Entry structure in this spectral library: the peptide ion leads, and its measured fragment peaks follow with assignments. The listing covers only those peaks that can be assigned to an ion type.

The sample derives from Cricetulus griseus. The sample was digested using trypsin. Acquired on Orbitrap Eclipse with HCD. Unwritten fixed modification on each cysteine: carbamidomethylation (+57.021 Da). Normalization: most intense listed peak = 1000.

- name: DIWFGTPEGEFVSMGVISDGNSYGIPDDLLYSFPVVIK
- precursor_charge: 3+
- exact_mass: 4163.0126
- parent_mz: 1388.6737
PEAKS
296.196 ... 39 internal-PVV
308.125 ... 19 internal-SYG
328.114 ... 77 internal-PDD
359.265 ... 54 y(3)
415.196 ... 138 b(3)
441.197 ... 76 internal-IPDD
554.278 ... 60 internal-PDDLL
555.385 ... 291 y(5)
560.235 ... 42 internal-PEGEF
562.261 ... 34 b(4)
619.284 ... 36 b(5)
659.301 ... 72 internal-PEGEFV
692.343 ... 38 a(6)
702.318 ... 42 b(6)-H2O
702.454 ... 103 y(6)
717.343 ... 39 internal-PDDLLY
720.334 ... 108 b(6)
753.416 ... 84 y(13) 2+
789.485 ... 143 y(7)
817.374 ... 19 b(7)
928.426 ... 18 b(8)-H2O
946.443 ... 22 b(8)
952.548 ... 182 y(8)
1065.639 ... 98 y(9)
1114.481 ... 31 b(10)-H2O
1178.728 ... 33 y(10)
1261.559 ... 24 b(11)-H2O
1279.573 ... 26 b(11)
1293.747 ... 45 y(11)
1360.621 ... 53 b(12)-H2O
1378.619 ... 64 b(12)
1408.767 ... 30 y(12)
1447.653 ... 18 b(13)-H2O
1487.819 ... 28 y(13)-H2O
1505.822 ... 1000 y(13)
1578.693 ... 18 b(14)-H2O
1618.904 ... 26 y(14)
1675.933 ... 144 y(15)
1722.872 ... 20 y(32) 2+
1734.792 ... 20 b(16)-H2O
1752.796 ... 42 b(16)
1838.996 ... 54 y(16)
1847.846 ... 24 b(17)-H2O
1865.890 ... 25 b(17)
1926.023 ... 42 y(17)
2097.092 ... 23 y(19)
2212.104 ... 19 y(20)
2299.133 ... 41 y(21)
Assignment confidence: 99%

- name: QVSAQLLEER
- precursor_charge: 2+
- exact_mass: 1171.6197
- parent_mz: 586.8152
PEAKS
175.119 ... 297 y(1)
200.139 ... 423 a(2)
210.124 ... 109 b(2)-H2O
228.135 ... 214 b(2)
287.136 ... 85 y(2)-NH3
297.154 ... 61 b(3)-H2O
298.141 ... 82 b(3)-NH3
304.162 ... 236 y(2)
385.215 ... 76 y(6)-H2O 2+
433.201 ... 122 y(3)
546.288 ... 290 y(4)
577.811 ... 710 precursor-H2O 2+
659.366 ... 394 y(5)
770.404 ... 148 y(6)-NH3
787.432 ... 279 y(6)
858.467 ... 220 y(7)
945.500 ... 1000 y(8)
Assignment confidence: 99%

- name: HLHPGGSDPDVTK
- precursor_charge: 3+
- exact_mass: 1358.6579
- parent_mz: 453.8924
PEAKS
147.113 ... 319 y(1)
213.088 ... 226 internal-DP
248.161 ... 320 y(2)
251.150 ... 538 b(2)
370.197 ... 1000 b(3)-H2O
388.208 ... 357 b(3)
401.183 ... 738 b(8) 2+
414.160 ... 345 internal-PGGSD
486.734 ... 316 y(10) 2+
507.223 ... 595 b(10) 2+
559.305 ... 701 y(5)
818.386 ... 205 y(8)
875.411 ... 428 y(9)
Assignment confidence: 99%

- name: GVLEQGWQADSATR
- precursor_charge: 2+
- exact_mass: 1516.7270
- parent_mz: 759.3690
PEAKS
157.097 ... 101 b(2)
159.092 ... 43 immonium W
175.118 ... 75 y(1)
187.071 ... 31 internal-AD
215.139 ... 87 internal-LE-CO
240.098 ... 59 internal-EQ-H2O
243.133 ... 241 internal-LE
258.109 ... 47 internal-EQ
270.181 ... 267 b(3)
276.168 ... 65 y(2)
347.206 ... 40 y(3)
371.194 ... 82 internal-LEQ
399.225 ... 125 b(4)
428.212 ... 36 internal-LEQG
434.235 ... 246 y(4)
549.263 ... 208 y(5)
551.257 ... 143 y(10)-H2O 2+
560.263 ... 87 y(10) 2+
566.292 ... 240 b(6)-H2O
584.307 ... 38 b(6)
620.298 ... 386 y(6)
681.331 ... 58 y(12) 2+
730.351 ... 46 y(7)-H2O
731.344 ... 67 y(7)-NH3
748.356 ... 516 y(7)
770.391 ... 30 b(7)
898.444 ... 42 b(8)
934.433 ... 282 y(8)
973.461 ... 48 y(9)-H2O
991.456 ... 1000 y(9)
1101.522 ... 29 y(10)-H2O
1102.488 ... 175 y(10)-NH3
1119.515 ... 518 y(10)
1230.572 ... 70 y(11)-H2O
1248.554 ... 324 y(11)
1361.627 ... 93 y(12)
Assignment confidence: 99%

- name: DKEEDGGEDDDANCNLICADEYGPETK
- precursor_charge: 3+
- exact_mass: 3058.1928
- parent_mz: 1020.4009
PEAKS
226.119 ... 30 b(2)-H2O
232.075 ... 33 internal-CA
244.130 ... 40 b(2)
248.160 ... 83 y(2)
274.122 ... 18 internal-IC
275.080 ... 115 internal-NC
347.103 ... 56 internal-CAD
359.119 ... 18 internal-EDGG
373.172 ... 26 b(3)
388.163 ... 45 internal-CNL
456.241 ... 19 y(4)-H2O
474.256 ... 159 y(4)
476.143 ... 24 internal-CADE
502.210 ... 101 b(4)
531.275 ... 299 y(5)
576.731 ... 17 y(10)-NH3 2+
585.245 ... 71 y(10) 2+
603.214 ... 21 b(11) 2+
617.241 ... 75 b(5)
638.728 ... 24 b(12) 2+
641.783 ... 25 y(11) 2+
674.260 ... 28 b(6)
686.744 ... 22 b(13)-H2O 2+
694.339 ... 169 y(6)
695.748 ... 36 b(13) 2+
731.279 ... 29 b(7)
766.768 ... 28 b(14)-H2O 2+
767.249 ... 23 b(14)-NH3 2+
775.759 ... 112 b(14) 2+
805.369 ... 29 y(7)-H2O
823.384 ... 142 y(7)
823.782 ... 21 b(15)-H2O 2+
824.277 ... 69 b(15)-NH3 2+
832.783 ... 105 b(15) 2+
842.306 ... 20 b(8)-H2O
860.326 ... 54 b(8)
880.328 ... 56 b(16)-H2O 2+
880.818 ... 88 b(16)-NH3 2+
889.326 ... 273 b(16) 2+
937.352 ... 26 b(17)-NH3 2+
938.406 ... 238 y(8)
975.346 ... 51 b(9)
1009.444 ... 312 y(9)
1090.369 ... 56 b(10)
1151.453 ... 48 y(10)-H2O
1152.451 ... 65 y(10)-NH3
1169.475 ... 1000 y(10)
1187.409 ... 28 b(11)-H2O
1205.408 ... 88 b(11)
1258.432 ... 47 b(12)-H2O
1259.420 ... 26 b(12)-NH3
1264.549 ... 22 y(11)-H2O
1276.441 ... 125 b(12)
1282.559 ... 488 y(11)
1372.487 ... 24 b(13)-H2O
1373.485 ... 31 b(13)-H2O iso1
1390.481 ... 136 b(13)
1395.650 ... 71 y(12)
1509.687 ... 61 y(13)
1647.546 ... 32 b(15)-NH3
1664.549 ... 66 b(15)
1669.732 ... 23 y(14)
1777.651 ... 66 b(16)
1872.712 ... 18 b(17)-H2O
1873.715 ... 32 b(17)-NH3
1890.725 ... 40 b(17)
Assignment confidence: 99%